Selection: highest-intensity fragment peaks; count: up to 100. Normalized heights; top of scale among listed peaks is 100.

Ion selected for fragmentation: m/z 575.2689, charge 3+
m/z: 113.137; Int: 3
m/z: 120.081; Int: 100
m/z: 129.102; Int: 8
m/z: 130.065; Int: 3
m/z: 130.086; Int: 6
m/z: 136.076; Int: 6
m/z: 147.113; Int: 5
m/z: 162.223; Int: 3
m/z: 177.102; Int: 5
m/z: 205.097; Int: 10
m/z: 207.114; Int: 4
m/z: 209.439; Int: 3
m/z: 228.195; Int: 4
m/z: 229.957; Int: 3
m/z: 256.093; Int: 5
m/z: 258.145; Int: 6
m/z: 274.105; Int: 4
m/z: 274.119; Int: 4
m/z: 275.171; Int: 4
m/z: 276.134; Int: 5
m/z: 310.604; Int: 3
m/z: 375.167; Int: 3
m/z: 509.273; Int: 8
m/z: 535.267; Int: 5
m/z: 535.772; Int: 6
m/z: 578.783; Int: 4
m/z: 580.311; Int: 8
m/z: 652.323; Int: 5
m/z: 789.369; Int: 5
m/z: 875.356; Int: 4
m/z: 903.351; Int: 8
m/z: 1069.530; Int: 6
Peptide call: FGSEFSPELQASFQK plus a sodium ion in place of a proton (+21.982 Da), site not determined [probable]
Protein match: Hemoglobin fetal subunit beta (P02081)
Fragment ions: 120.081 F immonium, 129.102 y1-H2O, 130.086 y1-NH3, 147.113 y1, 177.102 a2, 205.097 b2, 256.093 GSE-H2O internal, 258.145 y2-NH3, 274.105 GSE internal, 274.119 b3-H2O, 275.171 y2, 276.134 FQ internal, 509.273 y4, 535.267 y9^2+, 535.772 y9^2+ isotope, 578.783 y10^2+, 580.311 y5, 652.323 y11^2+, 875.356 a8, 903.351 b8, 1069.530 y9

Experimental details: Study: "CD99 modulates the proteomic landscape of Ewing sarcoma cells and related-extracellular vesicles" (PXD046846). The biological source of the sample is Homo sapiens. Experimental condition: strain: TC-71; material: extracellular vesicles from cell culture medium; health: Ewing sarcoma; medium: IMDM with 10% vesicle-depleted fetal bovine serum; time: 24 h conditioning; extract: RIPA lysate, tryptic digest. The protease here was trypsin. Acquisition instrument: Q Exactive.